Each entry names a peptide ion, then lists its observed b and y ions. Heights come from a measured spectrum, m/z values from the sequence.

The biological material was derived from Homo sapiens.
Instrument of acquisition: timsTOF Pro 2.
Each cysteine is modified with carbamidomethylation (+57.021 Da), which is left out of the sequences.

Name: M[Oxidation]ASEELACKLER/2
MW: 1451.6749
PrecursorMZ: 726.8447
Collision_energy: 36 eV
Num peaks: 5
564.197 58 b5
776.408 88 y6
889.492 100 y7
1018.535 44 y8
1149.528 66 b10

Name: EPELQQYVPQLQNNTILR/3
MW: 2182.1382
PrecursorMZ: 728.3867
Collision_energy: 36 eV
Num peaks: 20
401.287 55 y3
469.229 46 b4
502.335 18 y4
550.315 47 y9++
597.288 39 b5
598.841 100 y10++
616.378 36 y5
648.375 35 y11++
725.346 49 b6
730.421 82 y6
857.965 79 y14++
858.479 51 y7
888.410 42 b7
914.507 30 y15++
971.563 53 y8
987.478 49 b8
1099.622 49 y9
1196.675 45 y10
1212.589 10 b10
1325.674 17 b11

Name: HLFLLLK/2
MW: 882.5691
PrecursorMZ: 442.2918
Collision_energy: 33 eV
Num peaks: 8
251.150 57 b2
260.197 69 y2
373.281 36 y3
398.219 100 b3
511.303 90 b4
624.387 36 b5
633.433 33 y5
746.517 28 y6